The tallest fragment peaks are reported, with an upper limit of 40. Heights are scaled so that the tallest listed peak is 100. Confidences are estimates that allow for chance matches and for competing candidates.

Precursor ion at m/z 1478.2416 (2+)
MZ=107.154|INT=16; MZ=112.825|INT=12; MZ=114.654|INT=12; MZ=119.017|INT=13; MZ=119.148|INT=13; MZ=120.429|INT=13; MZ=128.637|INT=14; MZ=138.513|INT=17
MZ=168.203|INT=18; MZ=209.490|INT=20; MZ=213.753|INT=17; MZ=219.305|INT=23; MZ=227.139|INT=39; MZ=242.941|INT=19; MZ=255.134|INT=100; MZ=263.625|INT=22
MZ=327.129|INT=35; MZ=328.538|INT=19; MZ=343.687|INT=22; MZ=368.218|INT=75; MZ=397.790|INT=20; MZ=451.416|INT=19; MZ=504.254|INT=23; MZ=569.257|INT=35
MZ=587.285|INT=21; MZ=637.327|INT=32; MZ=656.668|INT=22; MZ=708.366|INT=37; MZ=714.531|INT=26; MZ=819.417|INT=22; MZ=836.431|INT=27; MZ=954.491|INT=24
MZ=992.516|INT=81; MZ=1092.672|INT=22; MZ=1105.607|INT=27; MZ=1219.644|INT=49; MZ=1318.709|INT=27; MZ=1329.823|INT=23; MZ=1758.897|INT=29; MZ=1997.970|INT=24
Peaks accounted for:
637.327	y5
708.366	y6
836.431	y7
992.516	y9
1105.607	y10
1219.644	y11
1318.709	y12
1758.897	y16
255.134	b2
368.218	b3
954.491	b8
227.139	a2
327.129	int. PDN
569.257	int. PDNLE
Suggested sequence: [Delta:H(2)C(2)]-EVIFPDNLENPDEVVNIGVQAFQQSK
Certainty: toss-up, 40%
Also possible: other, toss-up, 60%
Precursor neutral mass: 2954.469 Da

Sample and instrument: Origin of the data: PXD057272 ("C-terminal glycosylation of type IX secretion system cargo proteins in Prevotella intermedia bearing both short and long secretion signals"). Organism: Prevotella intermedia ATCC 25611 = DSM 20706. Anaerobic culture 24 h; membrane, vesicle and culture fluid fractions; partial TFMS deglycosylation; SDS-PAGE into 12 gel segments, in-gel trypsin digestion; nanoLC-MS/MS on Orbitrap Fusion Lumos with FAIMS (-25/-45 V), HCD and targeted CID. The digest was prepared with trypsin. Instrument: Orbitrap Fusion Lumos.